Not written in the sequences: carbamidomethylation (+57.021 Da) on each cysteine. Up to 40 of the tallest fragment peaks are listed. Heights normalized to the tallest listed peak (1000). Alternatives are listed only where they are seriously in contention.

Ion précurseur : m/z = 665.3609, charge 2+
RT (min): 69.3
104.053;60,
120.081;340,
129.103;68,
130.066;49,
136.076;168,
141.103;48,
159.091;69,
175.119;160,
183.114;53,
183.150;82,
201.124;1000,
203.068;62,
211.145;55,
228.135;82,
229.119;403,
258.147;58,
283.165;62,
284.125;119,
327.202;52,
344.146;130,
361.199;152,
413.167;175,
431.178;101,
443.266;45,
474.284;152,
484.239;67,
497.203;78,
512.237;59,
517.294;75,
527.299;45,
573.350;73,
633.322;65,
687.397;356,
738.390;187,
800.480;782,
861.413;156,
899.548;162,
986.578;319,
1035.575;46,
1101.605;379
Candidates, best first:
- DLDSVINVLWR (0.99)
Modified residues: none
Monoisotopic mass: 1328.7089 Da
Share of listed intensity explained: 71%
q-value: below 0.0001
Protein: Meiotic recombination protein DMC1 (FUG_LOCUS477479, A0A2H3H8S8)
Residues: 92-102
Measured neutral mass: 1328.707 Da
Order not fixed by the main ion series: D1-L2
Peak annotations: {"159.09": "W immonium", "175.12": "y1", "201.12": "a2", "203.07": "internal-DS", "228.14": "internal-IN", "229.12": "b2", "327.20": "internal-VIN", "344.15": "b3", "361.20": "y2", "413.17": "b4-H2O", "431.18": "b4", "474.28": "y3", "512.24": "b5-H2O", "573.35": "y4", "687.40": "y5", "800.48": "y6", "899.55": "y7", "986.58": "y8", "1101.61": "y9"}

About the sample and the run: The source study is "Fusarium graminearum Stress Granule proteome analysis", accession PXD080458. The sample was taken from Fusarium graminearum. Recorded for this sample: extract: stress granule-enriched fraction. The sample was digested using trypsin. For these measurements the instrument was Q Exactive.